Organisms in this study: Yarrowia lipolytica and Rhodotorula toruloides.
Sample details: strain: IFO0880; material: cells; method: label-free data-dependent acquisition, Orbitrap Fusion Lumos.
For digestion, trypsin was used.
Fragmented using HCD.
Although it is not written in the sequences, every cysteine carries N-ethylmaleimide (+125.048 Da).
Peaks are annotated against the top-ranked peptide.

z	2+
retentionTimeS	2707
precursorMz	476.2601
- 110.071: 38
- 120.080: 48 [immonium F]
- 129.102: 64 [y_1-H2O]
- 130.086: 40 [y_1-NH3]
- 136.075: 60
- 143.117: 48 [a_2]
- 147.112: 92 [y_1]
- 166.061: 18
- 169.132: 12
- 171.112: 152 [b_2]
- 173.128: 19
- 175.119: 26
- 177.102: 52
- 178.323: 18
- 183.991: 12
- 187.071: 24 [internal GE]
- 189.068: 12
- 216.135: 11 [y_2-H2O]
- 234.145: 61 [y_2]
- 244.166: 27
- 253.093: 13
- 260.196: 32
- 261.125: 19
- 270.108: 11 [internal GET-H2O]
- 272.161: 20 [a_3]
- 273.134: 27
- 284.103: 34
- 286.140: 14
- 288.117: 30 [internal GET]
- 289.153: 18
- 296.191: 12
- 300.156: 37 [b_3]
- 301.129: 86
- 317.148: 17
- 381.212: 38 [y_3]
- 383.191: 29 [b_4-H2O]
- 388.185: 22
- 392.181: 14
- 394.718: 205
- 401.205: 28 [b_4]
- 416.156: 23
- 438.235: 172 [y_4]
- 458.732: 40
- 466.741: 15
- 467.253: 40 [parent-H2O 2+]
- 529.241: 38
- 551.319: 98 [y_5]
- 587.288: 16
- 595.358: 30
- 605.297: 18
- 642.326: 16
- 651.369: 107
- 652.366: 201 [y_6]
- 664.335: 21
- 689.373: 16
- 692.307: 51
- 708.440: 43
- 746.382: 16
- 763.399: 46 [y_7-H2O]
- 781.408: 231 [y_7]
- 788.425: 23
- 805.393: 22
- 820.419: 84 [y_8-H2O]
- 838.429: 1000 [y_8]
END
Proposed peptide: IGETLGFSK
Conf.: near certain
Modified residues: none; Chemical formula: C43H70N10O14; Monoisotopic mass: 950.5073 Da; Precursor error: -1.7 ppm; Matched intensity: 67%; Cleavages seen: 8 of 8; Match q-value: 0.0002; Measured neutral mass: 950.506 Da